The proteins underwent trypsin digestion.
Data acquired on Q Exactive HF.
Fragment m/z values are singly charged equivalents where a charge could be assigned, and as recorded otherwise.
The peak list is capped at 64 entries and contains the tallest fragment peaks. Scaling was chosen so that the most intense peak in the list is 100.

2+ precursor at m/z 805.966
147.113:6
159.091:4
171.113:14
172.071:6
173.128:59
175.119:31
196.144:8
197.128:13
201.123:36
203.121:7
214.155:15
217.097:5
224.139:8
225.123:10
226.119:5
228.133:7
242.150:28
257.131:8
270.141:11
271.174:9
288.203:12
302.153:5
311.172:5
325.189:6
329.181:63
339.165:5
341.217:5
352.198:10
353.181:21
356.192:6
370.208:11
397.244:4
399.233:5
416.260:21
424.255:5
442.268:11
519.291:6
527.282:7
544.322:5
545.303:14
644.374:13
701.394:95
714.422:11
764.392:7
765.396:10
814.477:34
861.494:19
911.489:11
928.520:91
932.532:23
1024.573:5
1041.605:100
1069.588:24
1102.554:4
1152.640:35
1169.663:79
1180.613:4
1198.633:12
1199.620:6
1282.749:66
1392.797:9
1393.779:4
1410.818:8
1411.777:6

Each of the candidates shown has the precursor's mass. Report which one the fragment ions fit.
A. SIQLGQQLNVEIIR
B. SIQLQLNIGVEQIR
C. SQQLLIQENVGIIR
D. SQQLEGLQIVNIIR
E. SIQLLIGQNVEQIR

SIQLQLNIGVEQIR, labeled B. Number of matched b and y ions: 8 for A, 15 for B, 4 for C, 2 for D and 11 for E.

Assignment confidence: 0.99
Fragment annotation: y9 (1041.605); y6 (701.394); y8 (928.520); y10 (1169.663); y11 (1282.749); b3 (329.181); a2 (173.128); b2 (201.123); y10-NH3 (1152.640); y7 (814.477); y1 (175.119); IQ internal (242.150); y3 (416.260); IQ-CO internal (214.155); y4 (545.303); IG internal (171.113); y5 (644.374); y2 (288.203); QLQ internal (370.208); y8-NH3 (911.489); b4 (442.268); y2-NH3 (271.174); y12-H2O (1392.797); y12 (1410.818); LN internal (228.133); QLN internal (356.192); b3-H2O (311.172); b4-H2O (424.255); y9-NH3 (1024.573); y3-NH3 (399.233); LNI internal (341.217); y12-NH3 (1393.779)